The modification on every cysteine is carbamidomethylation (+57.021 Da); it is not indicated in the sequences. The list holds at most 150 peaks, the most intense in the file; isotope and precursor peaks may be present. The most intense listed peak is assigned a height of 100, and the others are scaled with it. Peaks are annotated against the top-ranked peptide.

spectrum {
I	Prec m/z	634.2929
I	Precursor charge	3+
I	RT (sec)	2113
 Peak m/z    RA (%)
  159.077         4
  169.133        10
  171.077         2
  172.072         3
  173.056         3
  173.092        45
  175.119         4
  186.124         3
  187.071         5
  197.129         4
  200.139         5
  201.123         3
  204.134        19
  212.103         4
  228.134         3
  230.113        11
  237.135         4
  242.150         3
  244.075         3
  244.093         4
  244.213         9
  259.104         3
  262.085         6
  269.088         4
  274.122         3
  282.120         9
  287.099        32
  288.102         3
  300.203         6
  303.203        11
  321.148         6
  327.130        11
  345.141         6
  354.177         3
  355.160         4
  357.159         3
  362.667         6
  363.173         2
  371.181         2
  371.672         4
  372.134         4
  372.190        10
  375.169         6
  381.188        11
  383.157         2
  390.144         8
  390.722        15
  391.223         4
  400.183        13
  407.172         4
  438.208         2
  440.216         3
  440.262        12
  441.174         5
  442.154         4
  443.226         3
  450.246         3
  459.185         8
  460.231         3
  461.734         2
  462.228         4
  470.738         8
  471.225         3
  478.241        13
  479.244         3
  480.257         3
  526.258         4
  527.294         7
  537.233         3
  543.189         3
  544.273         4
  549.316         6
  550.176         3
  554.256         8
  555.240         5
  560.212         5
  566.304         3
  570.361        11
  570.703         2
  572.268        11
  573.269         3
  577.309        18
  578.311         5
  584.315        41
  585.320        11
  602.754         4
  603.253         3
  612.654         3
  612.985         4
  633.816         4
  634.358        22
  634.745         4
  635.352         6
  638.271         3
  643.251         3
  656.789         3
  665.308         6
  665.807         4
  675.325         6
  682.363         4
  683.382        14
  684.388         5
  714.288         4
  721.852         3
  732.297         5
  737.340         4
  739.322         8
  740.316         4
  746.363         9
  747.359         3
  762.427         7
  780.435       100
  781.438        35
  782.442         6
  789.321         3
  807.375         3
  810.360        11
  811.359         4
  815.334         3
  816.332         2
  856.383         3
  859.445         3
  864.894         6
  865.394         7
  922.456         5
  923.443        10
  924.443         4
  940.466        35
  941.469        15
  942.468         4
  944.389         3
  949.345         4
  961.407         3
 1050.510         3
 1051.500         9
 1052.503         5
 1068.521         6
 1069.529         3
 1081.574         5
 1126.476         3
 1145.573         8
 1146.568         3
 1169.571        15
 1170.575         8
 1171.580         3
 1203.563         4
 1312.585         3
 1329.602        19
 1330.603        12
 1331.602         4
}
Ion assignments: y2 +GK at 204.13; y3 +V at 303.20; y4 +H at 440.26; y5 +S at 527.29; y6 +G at 584.32; y7 +V at 683.38; y8 +P at 780.44; y8²⁺ at 390.72; y9 +C at 940.47; y9²⁺ at 470.74; y10 +Q at 1068.52; y11 +T at 1169.57; y12 +C at 1329.60; y12²⁺ at 665.31; y13²⁺ +I at 721.85; y15²⁺ +GN at 807.38; y16²⁺ +N(+0.98) at 864.89; b2 +TA at 173.09; b4 +N(+0.98)G at 345.14; b5 +N at 459.19; b6 +I at 572.27; b7 +C at 732.30; b9 +TQ at 961.41; y2-H2O at 186.12; y6-H2O at 566.30; y8-H2O at 762.43; y9-H2O at 922.46; y9-NH3 at 923.44; y9-H2O²⁺ at 461.73; y9-NH3²⁺ at 462.23; y10-H2O at 1050.51; y10-NH3 at 1051.50; y10-NH3²⁺ at 526.26; y12-NH3 at 1312.59; y12-NH3²⁺ at 656.79; y16-NH3²⁺ at 856.38; b4-H2O at 327.13; b5-H2O at 441.17; b5-NH3 at 442.15; b6-H2O at 554.26; b6-NH3 at 555.24; b7-H2O at 714.29; b8-H2O at 815.33; a6 at 544.27; int(AN(+0.98)-CO) at 159.08; int(PV-CO) at 169.13; int(GN) at 172.07; int(N(+0.98)G) at 173.06; int(AN(+0.98)) at 187.07; int(PV) at 197.13; int(NI-CO) at 200.14; int(TQ-H2O) at 212.10; int(NI) at 228.13; int(TQ) at 230.11; int(HV) at 237.14; int(CT-H2O) at 244.08; int(AN(+0.98)G) at 244.09; int(CT) at 262.09; int(IC) at 274.12; int(GSH) at 282.12; int(N(+0.98)GN) at 287.10; int(CPV) at 357.16; int(CTQ-H2O) at 372.13; int(ICT) at 375.17; int(VGSH) at 381.19; int(CTQ) at 390.14; int(N(+0.98)GNI) at 400.18; int(PVGSH) at 478.24; int(CTQC) at 550.18; int(PVGSHV) at 577.31; int(N(+0.98)GN) isotope at 288.10; y8²⁺ isotope at 391.22; int(PVGSH) isotope at 479.24; b6 isotope at 573.27; int(PVGSHV) isotope at 578.31; y6 isotope at 585.32; y12²⁺ isotope at 665.81; y7 isotope at 684.39; y8 isotope at 781.44; y8 2nd isotope at 782.44; b8-H2O isotope at 816.33; y16²⁺ isotope at 865.39; y9-NH3 isotope at 924.44; y9 isotope at 941.47; y9 2nd isotope at 942.47; y10-NH3 isotope at 1052.50; y10 isotope at 1069.53; y11 isotope at 1170.58; y11 2nd isotope at 1171.58; y12 isotope at 1330.60; y12 2nd isotope at 1331.60
Possible sequences: {"TAN(+0.98)GNICTQCPVGSHVGK": "95%"}
Modifications: deamidation on N3 | Theoretical neutral mass: 1899.8567 Da | Precursor error: +0.1 ppm | Backbone bonds with an ion: 15 of 17 | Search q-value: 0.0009 | Source protein: EGF-like domain-containing protein (EHI_006980, A0A8U0WPN4) | Protein's organism: Entamoeba histolytica | Observed mass: 1899.857 Da

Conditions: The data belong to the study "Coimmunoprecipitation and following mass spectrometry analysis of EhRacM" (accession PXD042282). The sample is from Entamoeba histolytica HM-1:IMSS. Sample conditions: strain: HM-1:IMSS; material: trophozoites; genotype: empty vector (pEhEx-HA mock); treatment: DSP crosslinking; medium: BIS medium; extract: anti-HA co-immunoprecipitation eluate. Digestion protease: trypsin. The experiment used Orbitrap Fusion Lumos as its mass spectrometer.